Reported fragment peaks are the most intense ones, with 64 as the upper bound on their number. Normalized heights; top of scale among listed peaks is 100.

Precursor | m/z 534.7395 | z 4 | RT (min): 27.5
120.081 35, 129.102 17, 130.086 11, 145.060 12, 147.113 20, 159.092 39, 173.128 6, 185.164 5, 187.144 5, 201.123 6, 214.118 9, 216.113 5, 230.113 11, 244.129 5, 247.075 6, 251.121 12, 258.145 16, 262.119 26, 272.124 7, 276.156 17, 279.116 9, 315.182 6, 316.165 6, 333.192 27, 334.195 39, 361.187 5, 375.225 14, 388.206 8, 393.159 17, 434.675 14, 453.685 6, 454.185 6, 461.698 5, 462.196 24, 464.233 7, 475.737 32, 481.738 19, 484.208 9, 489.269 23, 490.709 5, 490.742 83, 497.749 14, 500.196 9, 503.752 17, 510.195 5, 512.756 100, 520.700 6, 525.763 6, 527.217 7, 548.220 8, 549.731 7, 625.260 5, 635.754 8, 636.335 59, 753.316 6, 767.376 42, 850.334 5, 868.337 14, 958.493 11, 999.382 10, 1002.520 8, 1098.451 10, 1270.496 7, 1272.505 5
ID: DDKHEQDMVN[Deamidated]GVMFNVEK, probable, 95%
Molecular formula: C89H138N24O33S2; Theoretical neutral mass: 2134.9300 Da; Precursor error: -0.5 ppm; Explained intensity: 38%; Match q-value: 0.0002; Residues the ladder does not order: D1-E5, N10-G11
Fragment assignments: Imm-F = 120.08, y1-H2O = 129.10, y1-NH3 = 130.09, y1 = 147.11, y2-H2O = 258.15, internal-VN[Deamidated]G = 272.12, y2 = 276.16, internal-FNV = 361.19, y3 = 375.23, internal-MFN = 393.16, b7 2+ = 434.68, y4 = 489.27, b8 2+ = 500.20, internal-HEQD = 510.20, b9 2+ = 549.73, b5 = 625.26, b11 2+ = 635.75, y5 = 636.34, b6 = 753.32, y6 = 767.38, b7-H2O = 850.33, b7 = 868.34, b8 = 999.38, b9 = 1098.45, b11 = 1270.50

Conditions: The peptides result from digestion with trypsin. The instrument used was Q Exactive.